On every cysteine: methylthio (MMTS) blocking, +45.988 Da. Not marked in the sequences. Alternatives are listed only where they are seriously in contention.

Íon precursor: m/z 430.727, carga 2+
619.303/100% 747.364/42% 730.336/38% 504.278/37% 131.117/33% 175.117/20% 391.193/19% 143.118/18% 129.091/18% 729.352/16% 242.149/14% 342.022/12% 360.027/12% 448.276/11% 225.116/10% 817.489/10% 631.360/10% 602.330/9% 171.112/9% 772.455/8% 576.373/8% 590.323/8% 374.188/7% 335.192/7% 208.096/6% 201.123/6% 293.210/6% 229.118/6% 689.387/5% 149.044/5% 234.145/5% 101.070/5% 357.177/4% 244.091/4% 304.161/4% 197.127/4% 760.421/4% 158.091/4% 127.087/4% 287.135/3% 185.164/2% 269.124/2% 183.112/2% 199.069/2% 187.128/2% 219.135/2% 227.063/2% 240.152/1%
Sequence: LQDLSER
Conf.: 75%
Other possibilities: LQDLTDR, probability 20%
Another sequence also explains some of the peaks.
Precursor neutral mass: 859.439 Da
Fragment assignments (best match): 101.07 = imm(Q); 158.09 = y1-NH3; 175.12 = y1; 183.11 = int(LS-H2O); 201.12 = int(LS); 229.12 = int(DL); 242.15 = b2; 244.09 = int(QD); 287.14 = y2-NH3; 304.16 = y2; 357.18 = b3; 374.19 = y6++; 391.19 = y3; 504.28 = y4; 619.30 = y5; 729.35 = y6-H2O; 730.34 = y6-NH3; 747.36 = y6

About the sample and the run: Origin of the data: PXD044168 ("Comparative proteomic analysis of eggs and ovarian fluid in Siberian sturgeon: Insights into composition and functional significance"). The analysed material came from Acipenser baerii. Digestion of the proteins employed trypsin. Data acquired on Orbitrap Exploris 480.